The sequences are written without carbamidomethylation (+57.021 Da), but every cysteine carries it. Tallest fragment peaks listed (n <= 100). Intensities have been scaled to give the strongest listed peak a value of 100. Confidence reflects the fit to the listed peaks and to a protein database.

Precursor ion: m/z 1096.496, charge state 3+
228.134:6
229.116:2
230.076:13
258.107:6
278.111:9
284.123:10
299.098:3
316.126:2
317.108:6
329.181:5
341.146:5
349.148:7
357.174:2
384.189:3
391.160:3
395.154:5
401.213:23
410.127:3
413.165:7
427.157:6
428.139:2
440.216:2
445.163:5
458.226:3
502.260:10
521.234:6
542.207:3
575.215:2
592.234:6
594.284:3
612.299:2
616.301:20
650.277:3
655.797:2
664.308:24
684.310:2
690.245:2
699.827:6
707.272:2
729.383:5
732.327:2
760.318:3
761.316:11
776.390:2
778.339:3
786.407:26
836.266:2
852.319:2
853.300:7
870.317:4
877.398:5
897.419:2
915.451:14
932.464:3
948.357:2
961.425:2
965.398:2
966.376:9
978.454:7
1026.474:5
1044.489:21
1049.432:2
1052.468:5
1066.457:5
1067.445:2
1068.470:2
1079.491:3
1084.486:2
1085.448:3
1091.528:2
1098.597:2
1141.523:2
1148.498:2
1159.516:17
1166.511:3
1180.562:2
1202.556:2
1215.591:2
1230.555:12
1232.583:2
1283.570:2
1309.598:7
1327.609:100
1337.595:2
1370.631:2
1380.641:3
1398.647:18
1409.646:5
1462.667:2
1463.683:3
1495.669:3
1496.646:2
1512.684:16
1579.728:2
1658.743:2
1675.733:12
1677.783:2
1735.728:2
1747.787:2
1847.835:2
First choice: DNSQFDYLTVQETAYNAPADEEGINTPER [0.99]
Formula: C140H207N37O55
Intensity explained: 75%
Bond coverage: 19 of 28
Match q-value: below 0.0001
Species: Phaeodactylum tricornutum
Precursor neutral mass: 3286.466 Da
Order not fixed by the main ion series: D1-N2, D6-Y7, L8-E12, T13-A14, P27-R29
Matched peaks:
| m/z | ion |
|---|---|
| 401.213 | y3 +PER |
| 502.260 | y4 +T |
| 616.301 | y5 +N |
| 729.383 | y6 +I |
| 786.407 | y7 +G |
| 915.451 | y8 +E |
| 458.226 | y8++ |
| 1044.489 | y9 +E |
| 1159.516 | y10 +D |
| 1230.555 | y11 +A |
| 1327.609 | y12 +P |
| 664.308 | y12++ |
| 1398.647 | y13 +A |
| 699.827 | y13++ |
| 1512.684 | y14 +N |
| 1675.733 | y15 +Y |
| 1847.835 | y17 +TA |
| 230.076 | b2 +DN |
| 317.108 | b3 +S |
| 445.163 | b4 +Q |
| 592.234 | b5 +F |
| 870.317 | b7 +DY |
| 384.189 | y3-NH3 |
| 1026.474 | y9-H2O |
| 1309.598 | y12-H2O |
| 655.797 | y12-NH3++ |
| 1380.641 | y13-H2O |
| 1495.669 | y14-NH3 |
| 299.098 | b3-H2O |
| 427.157 | b4-H2O |
| 428.139 | b4-NH3 |
| 852.319 | b7-H2O |
| 853.300 | b7-NH3 |
| 965.398 | b8-H2O |
| 966.376 | b8-NH3 |
| 228.134 | int VQ |
| 258.107 | int QE |
| 278.111 | int YN |
| 284.123 | int PAD |
| 329.181 | int TVQ |
| 349.148 | int AYN |
| 357.174 | int VQE |
| 391.160 | int QFD |
| 413.165 | int PADE |
| 542.207 | int PADEE |

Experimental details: The sample comes from Phaeodactylum tricornutum. Conditions of this sample: material: cells. Proteolysis was carried out with trypsin. Instrument: Q Exactive Plus.